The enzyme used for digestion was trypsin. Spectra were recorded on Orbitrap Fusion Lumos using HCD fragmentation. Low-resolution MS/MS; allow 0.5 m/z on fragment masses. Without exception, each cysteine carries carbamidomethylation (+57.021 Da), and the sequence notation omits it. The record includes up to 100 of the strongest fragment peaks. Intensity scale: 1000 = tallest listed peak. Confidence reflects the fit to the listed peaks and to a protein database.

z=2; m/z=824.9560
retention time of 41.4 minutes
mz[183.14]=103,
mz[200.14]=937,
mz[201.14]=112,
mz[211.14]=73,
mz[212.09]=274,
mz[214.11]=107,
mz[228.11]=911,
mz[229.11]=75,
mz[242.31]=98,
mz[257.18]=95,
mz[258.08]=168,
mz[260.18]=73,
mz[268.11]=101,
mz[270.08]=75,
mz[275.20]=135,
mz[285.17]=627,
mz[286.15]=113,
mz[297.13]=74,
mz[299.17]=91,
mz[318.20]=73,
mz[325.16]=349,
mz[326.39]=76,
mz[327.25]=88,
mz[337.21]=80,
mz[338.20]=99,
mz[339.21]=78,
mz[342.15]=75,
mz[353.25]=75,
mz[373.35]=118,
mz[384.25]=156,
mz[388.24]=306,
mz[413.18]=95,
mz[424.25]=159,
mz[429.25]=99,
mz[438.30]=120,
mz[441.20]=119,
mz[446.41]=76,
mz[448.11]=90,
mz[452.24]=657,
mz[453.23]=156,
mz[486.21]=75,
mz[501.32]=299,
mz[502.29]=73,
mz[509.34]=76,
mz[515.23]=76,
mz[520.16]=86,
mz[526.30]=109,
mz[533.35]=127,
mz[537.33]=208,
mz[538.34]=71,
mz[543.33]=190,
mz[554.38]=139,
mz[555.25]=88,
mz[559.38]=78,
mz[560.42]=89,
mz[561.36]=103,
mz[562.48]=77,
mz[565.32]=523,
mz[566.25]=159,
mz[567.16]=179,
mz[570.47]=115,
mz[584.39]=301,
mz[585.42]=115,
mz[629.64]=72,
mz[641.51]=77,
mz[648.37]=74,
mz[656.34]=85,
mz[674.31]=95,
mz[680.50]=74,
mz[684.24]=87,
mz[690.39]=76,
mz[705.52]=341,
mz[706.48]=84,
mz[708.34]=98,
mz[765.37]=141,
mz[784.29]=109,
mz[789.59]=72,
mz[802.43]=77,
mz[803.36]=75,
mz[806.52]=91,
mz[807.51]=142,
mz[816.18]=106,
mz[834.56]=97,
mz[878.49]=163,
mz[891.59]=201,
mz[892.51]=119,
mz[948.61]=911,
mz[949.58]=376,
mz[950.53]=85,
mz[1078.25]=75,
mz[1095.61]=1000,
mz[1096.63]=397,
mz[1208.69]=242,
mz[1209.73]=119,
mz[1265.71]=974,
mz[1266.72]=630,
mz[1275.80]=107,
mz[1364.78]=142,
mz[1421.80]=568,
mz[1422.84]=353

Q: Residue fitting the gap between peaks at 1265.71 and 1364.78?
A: The distance between the peaks is 99.07, which fits the residue mass of valine (V), 99.07.

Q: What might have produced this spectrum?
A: NIGVGLFGGEGFILQK [very strong, 98%]

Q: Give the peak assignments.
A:
y(2)	275.20
y(3)	388.24
y(4)	501.32
y(5)	648.37
y(6)	705.52
y(7)	834.56
y(8)	891.59
y(8)^2	446.41
y(9)	948.61
y(10)	1095.61
y(11)	1208.69
y(12)	1265.71
y(13)	1364.78
y(14)	1421.80
b(2)	228.11
b(3)	285.17
b(4)	384.25
b(5)	441.20
b(6)	554.38
b(2)-NH3	211.14
b(3)-NH3	268.11
b(5)-NH3	424.25
b(6)-NH3	537.33
a(2)	200.14
a(5)	413.18
a(6)	526.30
a(3) or y(2)-H2O	257.18
parent-H2O^2	816.18
y(4)+i	502.29
b(6)-NH3+i	538.34
y(6)+i	706.48
y(8)+i	892.51
y(9)+i	949.58
y(10)+i	1096.63
y(11)+i	1209.73
y(12)+i	1266.72
y(14)+i	1422.84

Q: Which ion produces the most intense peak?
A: m/z 1095.61 = y(10); the last 10 residues (FGGEGFILQK), charge 1+.

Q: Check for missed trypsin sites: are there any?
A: No missed sites.